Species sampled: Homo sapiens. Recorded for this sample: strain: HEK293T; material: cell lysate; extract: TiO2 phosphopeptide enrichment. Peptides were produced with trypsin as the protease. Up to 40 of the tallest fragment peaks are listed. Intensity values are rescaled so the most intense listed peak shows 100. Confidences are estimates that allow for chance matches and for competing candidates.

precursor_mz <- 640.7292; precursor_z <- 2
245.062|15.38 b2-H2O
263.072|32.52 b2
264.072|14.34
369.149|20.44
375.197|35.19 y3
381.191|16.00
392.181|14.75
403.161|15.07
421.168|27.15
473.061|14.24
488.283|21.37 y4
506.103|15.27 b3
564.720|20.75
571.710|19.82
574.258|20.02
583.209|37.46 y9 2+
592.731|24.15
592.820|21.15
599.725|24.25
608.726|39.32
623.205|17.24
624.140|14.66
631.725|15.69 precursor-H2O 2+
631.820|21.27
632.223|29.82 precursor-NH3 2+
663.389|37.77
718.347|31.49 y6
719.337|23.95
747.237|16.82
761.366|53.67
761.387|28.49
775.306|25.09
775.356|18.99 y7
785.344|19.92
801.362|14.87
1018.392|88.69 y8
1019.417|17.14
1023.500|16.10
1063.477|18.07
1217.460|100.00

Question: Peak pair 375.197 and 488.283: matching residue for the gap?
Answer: The gap equals 113.086 and corresponds to leucine or isoleucine (L/I), which has a residue mass of 113.084.

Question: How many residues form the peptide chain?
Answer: It has 10 residues.

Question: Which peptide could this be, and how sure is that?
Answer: DM(ox)Y(ph)GDDLEAR, probability 99%

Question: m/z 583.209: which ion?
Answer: The identity of the m/z 583.209 peak is y9 2+: the last 9 residues (MYGDDLEAR), charge 2+.